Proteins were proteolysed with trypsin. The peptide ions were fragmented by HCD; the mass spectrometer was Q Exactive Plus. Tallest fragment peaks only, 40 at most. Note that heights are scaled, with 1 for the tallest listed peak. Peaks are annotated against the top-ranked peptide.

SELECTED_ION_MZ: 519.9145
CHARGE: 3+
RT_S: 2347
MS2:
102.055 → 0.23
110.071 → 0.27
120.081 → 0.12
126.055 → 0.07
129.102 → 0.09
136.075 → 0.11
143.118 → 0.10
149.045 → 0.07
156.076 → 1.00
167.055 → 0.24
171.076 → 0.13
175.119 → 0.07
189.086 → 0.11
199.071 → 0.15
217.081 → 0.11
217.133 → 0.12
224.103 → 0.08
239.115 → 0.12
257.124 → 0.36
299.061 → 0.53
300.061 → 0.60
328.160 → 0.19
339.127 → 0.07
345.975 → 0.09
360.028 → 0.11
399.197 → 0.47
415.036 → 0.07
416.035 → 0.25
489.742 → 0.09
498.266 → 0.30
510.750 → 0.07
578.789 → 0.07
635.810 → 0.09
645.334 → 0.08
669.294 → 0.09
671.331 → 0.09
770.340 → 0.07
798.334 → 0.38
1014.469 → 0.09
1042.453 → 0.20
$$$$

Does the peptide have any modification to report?
None.

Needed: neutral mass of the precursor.
1556.722 Da, obtained as 3 × (m/z − 1.00728).

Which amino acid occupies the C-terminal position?
H, histidine.

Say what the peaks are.
| m/z | ion |
|---|---|
| 156.076 | y1 |
| 257.124 | y2 |
| 328.160 | y3 |
| 399.197 | y4 |
| 498.266 | y5 |
| 645.334 | y6 |
| 578.789 | y10++ |
| 635.810 | y11++ |
| 671.331 | y12++ |
| 217.081 | b2 |
| 239.115 | y2-H2O |
| 199.071 | b2-H2O |
| 669.294 | b6-H2O |
| 798.334 | b7-H2O |
| 1042.453 | b9-H2O |
| 102.055 | a1 |
| 189.086 | a2 |
| 110.071 | Imm-H |
| 120.081 | Imm-F |

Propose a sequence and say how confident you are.
ESANEREPFVAATH
Probability correct: 0.99

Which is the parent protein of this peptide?
Purple acid phosphatase (Mp_7g10880, A0AAF6BY89), residues 242 to 255; number of other genes with the same peptide: 1.

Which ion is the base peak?
mz=156.076; ion=y1; description=the last residue (H), charge 1+

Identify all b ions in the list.
b2.